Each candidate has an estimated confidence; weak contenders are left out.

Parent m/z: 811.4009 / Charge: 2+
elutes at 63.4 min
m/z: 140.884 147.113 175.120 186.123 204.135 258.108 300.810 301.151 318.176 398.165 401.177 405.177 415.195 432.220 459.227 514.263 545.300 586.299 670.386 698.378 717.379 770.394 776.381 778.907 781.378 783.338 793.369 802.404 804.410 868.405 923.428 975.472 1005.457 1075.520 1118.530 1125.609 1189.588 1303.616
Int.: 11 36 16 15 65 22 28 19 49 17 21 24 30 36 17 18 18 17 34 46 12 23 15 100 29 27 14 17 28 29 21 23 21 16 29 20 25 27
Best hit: QEFVIHSPTM[Oxidation]TSTK [high]
PTMs: oxidation on M10; Theoretical neutral mass: 1620.7818 Da; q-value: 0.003; Organism: Rattus norvegicus; Neutral mass: 1620.787 Da; Residues whose order the peaks leave open: Q1-E2, P8-T13
Fragment matches:
  147.11 y1
  258.11 b2
  405.18 b3
  717.38 y7-CH4SO
  781.38 y7
  802.40 precursor-H2O++
  804.41 y8-CH4SO
  868.41 y8
  1005.46 y9
  1118.53 y10
Probable co-eluting peptide: RDEIAIM[Oxidation]ETINNGK (2+, m/z 810.41): y2 204.14, y3 318.18, b3 401.18, y4 432.22, b4 514.26, y5 545.30, b6 698.38

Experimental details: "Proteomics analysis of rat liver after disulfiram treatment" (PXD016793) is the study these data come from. Biological source: Rattus norvegicus. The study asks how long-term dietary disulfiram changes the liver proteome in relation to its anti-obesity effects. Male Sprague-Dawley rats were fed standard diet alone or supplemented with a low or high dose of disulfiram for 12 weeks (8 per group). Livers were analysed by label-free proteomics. Experimental condition: strain: Sprague-Dawley; material: liver; treatment: none (standard diet alone); dose: 0 mg/kg body weight; medium: standard diet; time: 12 weeks. Protein digestion was performed with trypsin. The spectra come from Q Exactive, and fragmentation was by HCD.